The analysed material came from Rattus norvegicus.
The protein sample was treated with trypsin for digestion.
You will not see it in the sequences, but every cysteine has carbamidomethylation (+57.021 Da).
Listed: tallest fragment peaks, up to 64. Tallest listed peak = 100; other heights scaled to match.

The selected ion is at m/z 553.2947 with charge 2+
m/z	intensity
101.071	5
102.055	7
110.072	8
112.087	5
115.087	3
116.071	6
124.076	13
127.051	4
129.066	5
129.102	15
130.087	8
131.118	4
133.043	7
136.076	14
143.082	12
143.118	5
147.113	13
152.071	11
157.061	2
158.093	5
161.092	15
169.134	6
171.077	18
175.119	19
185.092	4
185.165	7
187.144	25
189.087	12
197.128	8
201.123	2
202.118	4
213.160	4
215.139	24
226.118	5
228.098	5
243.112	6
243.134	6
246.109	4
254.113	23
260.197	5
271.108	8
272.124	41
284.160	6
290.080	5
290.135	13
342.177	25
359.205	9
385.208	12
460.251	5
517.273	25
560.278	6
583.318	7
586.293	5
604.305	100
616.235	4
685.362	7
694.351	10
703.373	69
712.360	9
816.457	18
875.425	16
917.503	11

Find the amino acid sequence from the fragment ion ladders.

The 2+ precursor at m/z 553.2947 corresponds to a neutral mass of 1104.575 Da.

Reading the y ions from the C-terminus, with water plus a proton (19.018) as the start:
y1 175.119: +156.101 = R
y3 359.205: +184.086 = tentatively P + S, order unknown
y4 460.251: +101.046 = T
y5 517.273: +57.022 = G
y6 604.305: +87.032 = S
y7 703.373: +99.068 = V
y8 816.457: +113.084 = L/I
y9 917.503: +101.046 = T
Interval from the last y ion to the full peptide (MH+): 188.08 = tentatively G + M, or S + T, order unknown

The b-ion series, read from the N-terminus, with a start of 1.007 (one proton):
b2 189.087: +188.080 = tentatively G + M, or S + T, order unknown
b3 290.135: +101.048 = T

Result: {188.080}TLVSGT{184.086}R, incomplete where a mass is shown. Leu and Ile weigh the same, so both are written L.

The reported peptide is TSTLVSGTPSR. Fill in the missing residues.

188.080 = TS (calculated 188.080)
184.086 = PS (calculated 184.085)
Total: 1104.578 Da calculated, 1104.575 Da from the precursor.

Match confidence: 99%
Interpreted peaks: 112.087 -> imm(R-NH3); 158.093 -> y1-NH3+; 161.092 -> a2+; 171.077 -> b2-H2O+; 175.119 -> y1+; 185.092 -> internal PS; 185.165 -> internal LV-CO; 187.144 -> internal TL-CO; 189.087 -> b2+; 197.128 -> internal TL-H2O; 213.160 -> internal LV; 215.139 -> internal TL; 228.098 -> internal SGT-H2O; 246.109 -> internal SGT; 272.124 -> b3-H2O+; 290.135 -> b3+; 342.177 -> y3-NH3+; 359.205 -> y3+; 385.208 -> b4-H2O+; 460.251 -> y4+; 517.273 -> y5+; 586.293 -> y6-H2O+; 604.305 -> y6+; 685.362 -> y7-H2O+; 703.373 -> y7+; 816.457 -> y8+; 917.503 -> y9+